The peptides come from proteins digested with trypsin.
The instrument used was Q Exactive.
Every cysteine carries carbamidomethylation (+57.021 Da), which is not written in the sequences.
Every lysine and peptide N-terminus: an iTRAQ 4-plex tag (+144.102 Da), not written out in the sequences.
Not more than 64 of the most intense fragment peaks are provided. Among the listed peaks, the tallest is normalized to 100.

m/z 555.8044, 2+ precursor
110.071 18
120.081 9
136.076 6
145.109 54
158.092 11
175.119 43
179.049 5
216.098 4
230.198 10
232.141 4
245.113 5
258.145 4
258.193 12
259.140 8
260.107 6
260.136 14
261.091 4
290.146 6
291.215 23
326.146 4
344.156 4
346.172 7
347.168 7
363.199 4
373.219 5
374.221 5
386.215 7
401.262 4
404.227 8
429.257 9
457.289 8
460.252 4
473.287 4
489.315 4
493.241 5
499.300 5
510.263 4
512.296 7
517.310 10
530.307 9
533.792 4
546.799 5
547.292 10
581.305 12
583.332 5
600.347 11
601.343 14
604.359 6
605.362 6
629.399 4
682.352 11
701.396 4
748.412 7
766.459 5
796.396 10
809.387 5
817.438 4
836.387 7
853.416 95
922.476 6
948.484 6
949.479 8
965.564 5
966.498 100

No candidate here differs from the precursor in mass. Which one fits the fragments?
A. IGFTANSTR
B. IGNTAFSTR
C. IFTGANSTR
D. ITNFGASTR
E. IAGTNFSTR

B = IGNTAFSTR. How many b and y ions does each candidate match? 6 for A, 12 for B, 5 for C, 6 for D and 7 for E.

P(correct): 99%
Interpreted peaks:
ion	m/z
y(8)	853.42
tag ion	145.11
y(1)	175.12
b(5)	601.34
y(5)	581.31
b(1)	258.19
y(6)	682.35
y(1)-NH3	158.09
parent-NH3^2+	547.29
y(7)	796.40
a(1)	230.20
b(4)	530.31
b(3)	429.26
imm. F	120.08
y(2)-NH3	259.14
y(8)-NH3	836.39
y(3)-NH3	346.17
b(4)-H2O	512.30
b(6)	748.41
b(5)-H2O	583.33
y(4)-NH3	493.24
parent-H2O^2+	546.80
int NT	216.10
y(3)	363.20
y(4)	510.26
a(3)	401.26
int GNTA	344.16
b(7)-H2O	817.44